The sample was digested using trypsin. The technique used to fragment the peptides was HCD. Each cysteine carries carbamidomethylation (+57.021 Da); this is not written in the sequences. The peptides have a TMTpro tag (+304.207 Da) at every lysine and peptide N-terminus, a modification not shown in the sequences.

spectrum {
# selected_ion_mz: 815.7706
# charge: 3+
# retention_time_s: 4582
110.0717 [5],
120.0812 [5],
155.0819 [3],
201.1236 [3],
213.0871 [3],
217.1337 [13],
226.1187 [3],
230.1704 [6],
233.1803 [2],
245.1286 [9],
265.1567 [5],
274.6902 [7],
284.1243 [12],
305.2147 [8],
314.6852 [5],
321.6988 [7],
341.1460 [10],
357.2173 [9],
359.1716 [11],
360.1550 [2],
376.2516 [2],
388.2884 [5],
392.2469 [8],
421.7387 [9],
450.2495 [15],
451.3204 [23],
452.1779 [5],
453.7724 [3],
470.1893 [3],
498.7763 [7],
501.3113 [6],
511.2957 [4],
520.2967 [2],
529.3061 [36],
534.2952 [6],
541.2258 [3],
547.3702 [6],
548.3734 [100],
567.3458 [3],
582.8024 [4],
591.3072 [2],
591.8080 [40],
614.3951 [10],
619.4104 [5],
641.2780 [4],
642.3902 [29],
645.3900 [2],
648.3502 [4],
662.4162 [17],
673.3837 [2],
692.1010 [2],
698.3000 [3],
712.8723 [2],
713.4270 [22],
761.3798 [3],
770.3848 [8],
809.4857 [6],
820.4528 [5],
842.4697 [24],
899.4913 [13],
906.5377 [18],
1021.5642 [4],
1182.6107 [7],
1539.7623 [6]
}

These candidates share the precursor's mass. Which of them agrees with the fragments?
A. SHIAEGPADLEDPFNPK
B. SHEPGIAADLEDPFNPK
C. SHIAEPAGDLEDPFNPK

SHIAEGPADLEDPFNPK, listed as A.

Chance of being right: 99%
Fragment annotation: 451.3204 y1, 548.3734 y2, 274.6902 y2 2+, 662.4162 y3, 809.4857 y4, 906.5377 y5, 453.7724 y5 2+, 1021.5642 y6, 392.2469 b1, 529.3061 b2, 265.1567 b2 2+, 642.3902 b3, 321.6988 b3 2+, 713.4270 b4, 357.2173 b4 2+, 842.4697 b5, 421.7387 b5 2+, 899.4913 b6, 450.2495 b6 2+, 498.7763 b7 2+, 534.2952 b8 2+, 1182.6107 b9, 591.8080 b9 2+, 648.3502 b10 2+, 712.8723 b11 2+, 1539.7623 b12, 770.3848 b12 2+, 645.3900 y3-NH3, 511.2957 b2-H2O, 582.8024 b9-H2O 2+, 761.3798 b12-H2O 2+, 501.3113 a2, 614.3951 a3, 155.0819 internal GP, 213.0871 internal DP, 217.1337 internal PF-CO, 226.1187 internal GPA, 245.1286 internal PF, 284.1243 internal EGP, 341.1460 internal GPAD, 359.1716 internal PFN, 360.1550 internal DPF, 641.2780 internal PADLED, 110.0717 imm. H, 120.0812 imm. F, 305.2147 whole tag